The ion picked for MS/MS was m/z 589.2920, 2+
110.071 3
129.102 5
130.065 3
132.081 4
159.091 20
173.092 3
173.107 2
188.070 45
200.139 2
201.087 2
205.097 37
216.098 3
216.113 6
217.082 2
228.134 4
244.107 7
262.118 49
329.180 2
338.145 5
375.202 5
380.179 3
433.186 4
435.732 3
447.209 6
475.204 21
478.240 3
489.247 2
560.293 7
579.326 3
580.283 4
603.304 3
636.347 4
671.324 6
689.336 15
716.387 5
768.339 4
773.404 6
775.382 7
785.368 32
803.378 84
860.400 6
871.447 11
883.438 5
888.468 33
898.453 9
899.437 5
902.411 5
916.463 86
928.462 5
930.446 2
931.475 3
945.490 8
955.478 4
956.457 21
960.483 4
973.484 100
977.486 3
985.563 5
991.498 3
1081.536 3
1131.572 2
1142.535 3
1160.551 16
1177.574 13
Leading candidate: AEHHITNLGW
Match confidence: 99%
Modifications: none; Formula: C53H76N16O15; Calculated monoisotopic mass: 1176.5676 Da; Share of listed intensity explained: 77%; Bond coverage: 7 of 9; Source protein: Inhibin beta E chain (INHBE, P58166); Neutral mass: 1176.569 Da
Ions assigned:
205.097  y1 +W
262.118  y2 +G
375.202  y3 +L
489.247  y4 +N
977.486  y8
201.087  b2 +AE
338.145  b3 +H
475.204  b4 +H
689.336  b6 +IT
803.378  b7 +N
916.463  b8 +L
973.484  b9 +G
244.107  y2-H2O
671.324  b6-H2O
785.368  b7-H2O
898.453  b8-H2O
899.437  b8-NH3
955.478  b9-H2O
956.457  b9-NH3
478.240  b9-H2O²⁺
173.092  a2
447.209  a4
775.382  a7
888.468  a8
945.490  a9
580.283  p-H2O²⁺
1177.574  p
200.139  int(NL-CO)
216.098  int(TN)
228.134  int(NL)
329.180  int(ITN)
110.071  Imm-H
159.091  Imm-W

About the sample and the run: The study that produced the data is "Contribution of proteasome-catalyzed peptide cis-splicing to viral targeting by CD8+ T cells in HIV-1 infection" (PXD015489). The sample was sourced from Homo sapiens. Cells lysed, HLA-I complexes immunoprecipitated with W6/32, peptides acid-eluted, RP-HPLC fractionated (odd/even pools without beta2-microglobulin), label-free LC-MS/MS on Orbitrap Fusion Lumos with de novo sequencing. Experimental condition: strain: C8166; material: T cell line cells; treatment: uninfected; extract: HLA class I-bound peptides (W6/32 immunoprecipitation). The peptides were measured without protease digestion. Measured on Orbitrap Fusion Lumos.